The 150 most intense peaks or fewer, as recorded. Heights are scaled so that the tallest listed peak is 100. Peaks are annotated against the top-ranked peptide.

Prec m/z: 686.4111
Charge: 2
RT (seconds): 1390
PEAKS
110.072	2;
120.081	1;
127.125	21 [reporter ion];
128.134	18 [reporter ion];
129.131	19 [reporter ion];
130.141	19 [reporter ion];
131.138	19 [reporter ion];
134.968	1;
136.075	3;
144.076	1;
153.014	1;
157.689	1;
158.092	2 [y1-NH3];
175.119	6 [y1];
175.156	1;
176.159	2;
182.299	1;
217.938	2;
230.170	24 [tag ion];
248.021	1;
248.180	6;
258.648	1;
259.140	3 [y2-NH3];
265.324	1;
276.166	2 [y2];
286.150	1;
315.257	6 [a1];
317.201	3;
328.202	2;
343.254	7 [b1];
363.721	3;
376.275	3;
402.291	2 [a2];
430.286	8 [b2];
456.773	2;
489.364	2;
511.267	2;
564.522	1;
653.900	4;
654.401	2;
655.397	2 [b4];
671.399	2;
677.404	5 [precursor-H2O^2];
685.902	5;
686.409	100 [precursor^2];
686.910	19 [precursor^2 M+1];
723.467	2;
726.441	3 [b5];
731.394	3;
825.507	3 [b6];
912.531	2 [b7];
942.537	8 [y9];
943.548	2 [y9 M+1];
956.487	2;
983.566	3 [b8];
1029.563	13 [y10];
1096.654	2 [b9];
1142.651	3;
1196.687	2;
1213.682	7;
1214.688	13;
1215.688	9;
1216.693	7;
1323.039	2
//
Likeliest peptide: (+229.16)-LSPQAVSAITR
Match confidence: 0.99
PTMs: a TMT 6/10/11-plex tag on the N-terminus
Chemical formula: C57[13C]4H107N16[15N]O18
Theoretical neutral mass: 1370.8085 Da

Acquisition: The sample was sourced from Gallus gallus. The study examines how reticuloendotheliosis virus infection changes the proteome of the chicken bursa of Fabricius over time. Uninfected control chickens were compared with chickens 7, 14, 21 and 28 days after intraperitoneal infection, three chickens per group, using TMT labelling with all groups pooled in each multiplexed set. Sample conditions: strain: specific-pathogen-free chicken; material: bursa of Fabricius; fraction: 8. Digestion enzyme: trypsin. The peptide ions were fragmented by HCD; the mass spectrometer was Q Exactive Plus.